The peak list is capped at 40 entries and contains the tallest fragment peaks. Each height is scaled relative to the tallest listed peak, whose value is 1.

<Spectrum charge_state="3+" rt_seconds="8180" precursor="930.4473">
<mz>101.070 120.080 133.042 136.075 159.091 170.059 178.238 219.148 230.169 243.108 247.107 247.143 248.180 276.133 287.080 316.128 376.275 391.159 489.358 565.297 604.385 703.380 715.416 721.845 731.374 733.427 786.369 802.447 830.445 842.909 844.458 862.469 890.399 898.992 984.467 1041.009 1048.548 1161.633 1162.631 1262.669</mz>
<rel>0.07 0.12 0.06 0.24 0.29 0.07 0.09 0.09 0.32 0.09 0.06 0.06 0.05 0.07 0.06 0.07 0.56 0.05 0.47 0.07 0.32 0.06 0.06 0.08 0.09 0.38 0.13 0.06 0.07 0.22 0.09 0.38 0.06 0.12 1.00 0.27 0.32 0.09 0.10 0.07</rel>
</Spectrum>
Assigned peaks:
y1 +K[TMT6plex] 376.275
y2 +L 489.358
y3 +D 604.385
y4 +E 733.427
y5 +E 862.469
y6 +W 1048.548
y7 +L 1161.633
y8 +T 1262.669
b2 +VF 247.143
b8 890.399
y4-H2O 715.416
y5-H2O 844.458
a2 219.148
QN internal 243.108
FQ internal 276.133
WE internal 316.128
immonium Q 101.070
immonium F 120.080
immonium C(cam) 133.042
immonium Y 136.075
immonium W 159.091
intact tag 230.169
y7 isotope 1162.631
Suggested sequence: VFQNQTGDVAC[Carbamidomethyl]GSYTLWEEDLK[TMT6plex]
Estimated probability: 0.90
Calculated mass: 2788.3217 Da; Precursor mass error: -0.6 ppm; Cleavages seen: 10 of 21; Source protein: Glucosylceramidase beta 3 (gene/pseudogene) (GBA3, A0ABI7ZG03); Residues: 43-64; Observed mass: 2788.320 Da

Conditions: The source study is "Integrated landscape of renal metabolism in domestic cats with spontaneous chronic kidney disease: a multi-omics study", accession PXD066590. Material from Felis catus was analysed. Experimental condition: material: kidney cortex. Proteins were subjected to digestion with trypsin. Mass spectrometer used: Orbitrap Fusion Lumos.